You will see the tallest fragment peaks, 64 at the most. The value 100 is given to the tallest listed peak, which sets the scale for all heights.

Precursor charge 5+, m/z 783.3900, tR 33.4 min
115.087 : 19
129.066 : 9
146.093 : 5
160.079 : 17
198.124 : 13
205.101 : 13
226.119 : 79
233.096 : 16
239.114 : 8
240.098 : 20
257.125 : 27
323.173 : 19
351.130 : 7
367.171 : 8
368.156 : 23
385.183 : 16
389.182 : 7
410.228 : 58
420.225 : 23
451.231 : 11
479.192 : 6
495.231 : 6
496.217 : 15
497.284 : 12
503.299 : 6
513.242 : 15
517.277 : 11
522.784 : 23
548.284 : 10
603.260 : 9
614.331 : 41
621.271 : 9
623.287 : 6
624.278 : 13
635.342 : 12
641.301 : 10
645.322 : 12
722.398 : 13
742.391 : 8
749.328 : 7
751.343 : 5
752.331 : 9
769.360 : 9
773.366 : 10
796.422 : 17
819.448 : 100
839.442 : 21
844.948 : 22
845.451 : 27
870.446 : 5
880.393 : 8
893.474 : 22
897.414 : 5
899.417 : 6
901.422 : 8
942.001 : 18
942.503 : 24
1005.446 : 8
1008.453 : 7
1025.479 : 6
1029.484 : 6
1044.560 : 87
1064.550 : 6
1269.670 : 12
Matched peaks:
y7 819.448
y9 1044.560
int. QP 226.119
y7++ 410.228
int. PPPPPQ 614.331
y15++ isotope 845.451
int. QQ 257.125
y17++ isotope 942.503
y9++ 522.784
int. QPPP 420.225
y16++ 893.474
y15++ 844.948
int. QPP 323.173
y17++ 942.001
y14++ 796.422
b2 233.096
int. QQQ 385.183
int. QQQQ 513.242
y6 722.398
int. QP-CO 198.124
a2 205.101
y11 1269.670
y11++ 635.342
y4 497.284
int. PPPPQ 517.277
int. QQPP 451.231
int. PPQPQ 548.284
b6-H2O 603.260
b6 621.271
b9 1005.446
b7 749.328
int. PSGF 389.182
Candidate peptides:
1. MTPSGFQQQQQQQQQQQPPPPPQPQPQPPQPQPR via the M+1 peak (0.85)
2. other (0.15)
Elemental formula: C169H259N53O53S; Theoretical neutral mass: 3910.8922 Da; Source protein: Myocyte-specific enhancer factor 2A (MEF2A, Q02078); Precursor neutral mass: 3911.914 Da (M+1 peak); Stretches of unproven order: M1-T2, P3-F6, P21-Q23, P24-Q25, P26-Q27, P29-Q30, P31-R34

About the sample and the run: Sample: Homo sapiens. Enzyme used for proteolysis: trypsin. Fragmentation type: HCD.